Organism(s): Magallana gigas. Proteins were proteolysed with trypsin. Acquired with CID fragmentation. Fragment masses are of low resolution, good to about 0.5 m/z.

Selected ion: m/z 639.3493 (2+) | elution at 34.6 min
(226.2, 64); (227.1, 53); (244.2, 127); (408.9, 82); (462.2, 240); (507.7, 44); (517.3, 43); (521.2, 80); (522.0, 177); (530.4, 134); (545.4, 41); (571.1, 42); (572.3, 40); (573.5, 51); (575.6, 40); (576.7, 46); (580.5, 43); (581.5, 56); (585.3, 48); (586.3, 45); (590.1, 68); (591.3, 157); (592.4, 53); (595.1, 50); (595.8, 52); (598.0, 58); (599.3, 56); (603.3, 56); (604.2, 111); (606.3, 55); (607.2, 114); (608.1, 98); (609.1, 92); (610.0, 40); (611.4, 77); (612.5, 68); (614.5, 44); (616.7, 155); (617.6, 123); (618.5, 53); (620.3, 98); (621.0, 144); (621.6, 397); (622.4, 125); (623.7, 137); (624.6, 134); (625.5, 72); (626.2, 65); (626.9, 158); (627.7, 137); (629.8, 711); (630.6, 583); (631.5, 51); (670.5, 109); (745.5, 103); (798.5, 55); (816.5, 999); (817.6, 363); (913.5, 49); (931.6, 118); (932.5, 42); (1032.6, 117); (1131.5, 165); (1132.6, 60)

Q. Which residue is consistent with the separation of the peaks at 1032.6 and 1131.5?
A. The spacing comes out at 98.9. That corresponds to valine (V), residue mass 99.1.

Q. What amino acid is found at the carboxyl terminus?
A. That is lysine (K).

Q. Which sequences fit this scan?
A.
  AFQDPKPTFVK	0.99

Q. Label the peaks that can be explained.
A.
ion	m/z
y7^2	408.9
b4	462.2
y9^2	530.4
y5-18	573.5
y5	591.3
y5 iso1	592.4
y7-18	798.5
y7	816.5
y7 iso1	817.6
y8-18	913.5
y8	931.6
y8 iso1	932.5
b9	1032.6
b10	1131.5
b10 iso1	1132.6

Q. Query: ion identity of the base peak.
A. m/z 816.5 is assigned as y7, that is, the last 7 residues (PKPTFVK), charge 1+.

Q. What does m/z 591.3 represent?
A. The peak at m/z 591.3 is the ion y5, which here means the last 5 residues (PTFVK), charge 1+.

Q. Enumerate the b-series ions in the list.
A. b4, b9 and b10.